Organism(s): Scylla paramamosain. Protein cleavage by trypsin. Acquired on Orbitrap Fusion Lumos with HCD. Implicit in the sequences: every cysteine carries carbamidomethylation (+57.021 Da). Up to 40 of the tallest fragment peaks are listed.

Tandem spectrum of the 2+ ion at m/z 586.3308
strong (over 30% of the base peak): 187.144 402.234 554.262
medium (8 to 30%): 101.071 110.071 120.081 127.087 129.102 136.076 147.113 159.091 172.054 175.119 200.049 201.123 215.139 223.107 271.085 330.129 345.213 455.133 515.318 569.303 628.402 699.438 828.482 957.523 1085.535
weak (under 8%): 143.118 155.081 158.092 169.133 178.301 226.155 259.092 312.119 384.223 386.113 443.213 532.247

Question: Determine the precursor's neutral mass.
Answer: 1170.647 Da = 2 × (m/z − 1.00728).

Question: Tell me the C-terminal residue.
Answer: K, that is, lysine.

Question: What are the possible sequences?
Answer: TLEEAIIGPTK 0.99

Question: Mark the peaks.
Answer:
int. GP-CO 127.087
y1-H2O 129.102
y1 147.113
int. GP 155.081
a2 187.144
b2 215.139
int. EE 259.092
int. EEA-H2O 312.119
int. EEA 330.129
y3 345.213
y4-H2O 384.223
y4 402.234
int. LEEA 443.213
y5 515.318
y6 628.402
y7 699.438
y8 828.482
y9 957.523

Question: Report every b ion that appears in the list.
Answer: b2.

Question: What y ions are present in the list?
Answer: y1, y3, y4, y5, y6, y7, y8 and y9.

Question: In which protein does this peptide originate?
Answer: Ribosome maturation protein SBDS (O3P69_015890, A0AAW0T8Q1), residues 223 to 233.